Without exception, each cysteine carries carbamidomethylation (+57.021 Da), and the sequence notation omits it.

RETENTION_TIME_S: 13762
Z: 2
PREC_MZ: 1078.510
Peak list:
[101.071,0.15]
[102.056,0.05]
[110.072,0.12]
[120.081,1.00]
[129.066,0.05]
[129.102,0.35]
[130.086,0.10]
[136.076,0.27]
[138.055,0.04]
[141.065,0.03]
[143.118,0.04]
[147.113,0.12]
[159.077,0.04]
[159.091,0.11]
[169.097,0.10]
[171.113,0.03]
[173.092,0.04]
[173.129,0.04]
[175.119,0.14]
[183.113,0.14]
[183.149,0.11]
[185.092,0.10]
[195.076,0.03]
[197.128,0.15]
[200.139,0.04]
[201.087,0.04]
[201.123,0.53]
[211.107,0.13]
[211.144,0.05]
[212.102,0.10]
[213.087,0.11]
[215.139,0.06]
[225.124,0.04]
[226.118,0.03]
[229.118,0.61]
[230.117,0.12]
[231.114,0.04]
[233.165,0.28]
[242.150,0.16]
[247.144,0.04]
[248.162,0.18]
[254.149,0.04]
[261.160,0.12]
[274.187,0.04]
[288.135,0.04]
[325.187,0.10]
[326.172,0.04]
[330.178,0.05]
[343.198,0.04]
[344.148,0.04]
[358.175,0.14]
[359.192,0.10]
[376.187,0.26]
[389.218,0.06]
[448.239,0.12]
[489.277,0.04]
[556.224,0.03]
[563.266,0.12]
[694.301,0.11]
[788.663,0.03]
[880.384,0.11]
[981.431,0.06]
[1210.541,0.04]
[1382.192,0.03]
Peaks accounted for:
y1	147.113
y2	248.162
y4	448.239
y5	563.266
y6	694.301
y7	880.384
y8	981.431
b2	229.118
b3	376.187
y1-H2O	129.102
y1-NH3	130.086
y3-H2O	359.192
b2-H2O	211.107
b3-H2O	358.175
a1	102.056
a2	201.123
internal AE-CO	173.092
internal TL-H2O	197.128
internal AE	201.087
internal TL	215.139
internal FI-CO	233.165
internal VF	247.144
internal FI	261.160
internal TW	288.135
Imm-F	120.081
Imm-W	159.091
Peptide: EVFIQ(deam)TLDDLTWMDAETK [strong, 95%]
Modifications: deamidation on Q5; Elemental formula: C96H146N20O34S; Intensity explained: 65%; From protein: Neprilysin (MME, P08473); Protein's organism: Homo sapiens; Observed mass: 2155.005 Da; Residues whose order the peaks leave open: E1-V2, I4-L10, A15-E16

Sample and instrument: The sample was obtained from Homo sapiens. The sample: material: primary fibroblasts; treatment: untreated control; extract: nuclear protein fraction; method: LC-MS/MS Q Exactive, data-dependent, label-free. Digestion enzyme: trypsin. Method used for fragmentation: HCD.